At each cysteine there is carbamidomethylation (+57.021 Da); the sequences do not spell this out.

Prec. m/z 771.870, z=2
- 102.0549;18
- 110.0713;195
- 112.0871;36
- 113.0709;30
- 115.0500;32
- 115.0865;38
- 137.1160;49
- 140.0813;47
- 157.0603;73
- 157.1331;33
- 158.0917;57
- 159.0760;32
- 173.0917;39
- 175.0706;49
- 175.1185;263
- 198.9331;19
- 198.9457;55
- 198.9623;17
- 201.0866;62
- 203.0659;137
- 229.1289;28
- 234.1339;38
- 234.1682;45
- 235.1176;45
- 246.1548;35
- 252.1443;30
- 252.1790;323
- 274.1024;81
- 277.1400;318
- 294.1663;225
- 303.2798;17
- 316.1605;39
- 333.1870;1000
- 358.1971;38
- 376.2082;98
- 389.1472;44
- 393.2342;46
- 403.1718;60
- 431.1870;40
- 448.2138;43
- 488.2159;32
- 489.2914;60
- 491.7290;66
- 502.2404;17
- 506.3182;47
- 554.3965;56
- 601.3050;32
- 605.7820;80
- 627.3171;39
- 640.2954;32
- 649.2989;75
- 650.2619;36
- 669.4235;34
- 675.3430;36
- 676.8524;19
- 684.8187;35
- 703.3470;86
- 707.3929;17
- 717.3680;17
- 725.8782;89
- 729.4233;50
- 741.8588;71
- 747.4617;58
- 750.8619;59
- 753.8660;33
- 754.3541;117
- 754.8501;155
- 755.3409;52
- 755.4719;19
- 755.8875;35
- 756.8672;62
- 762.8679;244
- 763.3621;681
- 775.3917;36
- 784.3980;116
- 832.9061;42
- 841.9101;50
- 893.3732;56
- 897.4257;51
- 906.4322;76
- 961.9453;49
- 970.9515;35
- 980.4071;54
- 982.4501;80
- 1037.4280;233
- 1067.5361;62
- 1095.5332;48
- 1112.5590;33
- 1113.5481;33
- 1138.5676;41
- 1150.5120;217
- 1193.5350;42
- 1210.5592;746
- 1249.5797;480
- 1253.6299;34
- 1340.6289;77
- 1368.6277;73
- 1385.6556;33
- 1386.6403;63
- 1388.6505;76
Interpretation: HRVIGSGCN(deam)LDSAR - strong
Mods: deamidation on N9
Share of listed intensity explained: 69%
Bond coverage: 12 of 13
Protein: L-lactate dehydrogenase B chain (LDHB, P07195)
Taxon: Homo sapiens
Precursor neutral mass: 1541.725 Da
Matched peaks:
y1: 175.12
y2: 246.15
y3: 333.19
y4: 448.21
y8: 893.37
y9: 980.41
y10: 1037.43
y11: 1150.51
y12: 1249.58
y13++: 703.35
b2: 294.17
b3: 393.23
b4: 506.32
b7: 707.39
b9: 982.45
b9++: 491.73
b10: 1095.53
b11: 1210.56
b11++: 605.78
b12++: 649.30
b13: 1368.63
b13++: 684.82
y1-NH3: 158.09
y2-NH3: 229.13
y3-NH3: 316.16
y4-NH3: 431.19
y13-NH3: 1388.65
b2-NH3: 277.14
b3-NH3: 376.21
b4-NH3: 489.29
b11-NH3: 1193.54
b12-H2O++: 640.30
a10: 1067.54
a13: 1340.63
precursor-H2O++: 762.87
precursor-NH3++: 763.36
internal-SA: 159.08
internal-DS-CO: 175.07
internal-DS: 203.07
internal-DSA: 274.10
internal-CN(deam)L: 389.15
H immonium: 110.07
R-NH3 immonium: 112.09

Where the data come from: This one is from Homo sapiens. Sample details: strain: HEK293; material: cells; extract: total proteome; method: SILAC labelling; fraction: 03. Cleaved with trypsin. Which fragmentation method? HCD.